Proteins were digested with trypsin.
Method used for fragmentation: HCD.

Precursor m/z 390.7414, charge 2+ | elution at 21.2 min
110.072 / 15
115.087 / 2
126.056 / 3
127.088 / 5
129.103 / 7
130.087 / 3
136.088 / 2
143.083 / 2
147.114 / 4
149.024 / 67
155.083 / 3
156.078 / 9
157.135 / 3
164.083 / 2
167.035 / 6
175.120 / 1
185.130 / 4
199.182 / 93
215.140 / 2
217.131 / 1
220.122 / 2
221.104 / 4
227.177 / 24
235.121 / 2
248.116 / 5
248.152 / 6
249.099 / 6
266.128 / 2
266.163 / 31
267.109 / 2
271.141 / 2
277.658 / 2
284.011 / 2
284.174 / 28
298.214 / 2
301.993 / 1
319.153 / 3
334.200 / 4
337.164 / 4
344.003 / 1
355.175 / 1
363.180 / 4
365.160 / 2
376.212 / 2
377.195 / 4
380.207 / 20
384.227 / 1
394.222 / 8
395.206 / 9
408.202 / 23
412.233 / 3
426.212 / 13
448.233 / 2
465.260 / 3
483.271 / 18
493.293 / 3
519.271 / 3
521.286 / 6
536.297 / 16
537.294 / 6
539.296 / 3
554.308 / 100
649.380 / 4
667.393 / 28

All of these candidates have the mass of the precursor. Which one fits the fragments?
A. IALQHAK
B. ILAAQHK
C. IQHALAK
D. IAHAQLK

B

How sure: 0.99
Ions assigned: imm(H) = 110.072 | int(AA-CO) = 115.087 | y(1)-H2O = 129.103 | y(1)-NH3 = 130.087 | int(AA) = 143.083 | y(1) = 147.114 | int(LA-CO) = 157.135 | int(LA) = 185.130 | a(2) = 199.182 | b(2) = 227.177 | int(QH) = 266.128 | y(2)-H2O = 266.163 | int(AAQ) = 271.141 | y(5)^2 = 277.658 | y(2) = 284.174 | b(3) = 298.214 | y(6)^2 = 334.200 | int(AQH) = 337.164 | int(LAAQ) = 384.227 | y(3)-H2O = 394.222 | y(3)-NH3 = 395.206 | int(AAQH) = 408.202 | y(3) = 412.233 | y(4)-H2O = 465.260 | y(4) = 483.271 | y(5) = 554.308 | y(6) = 667.393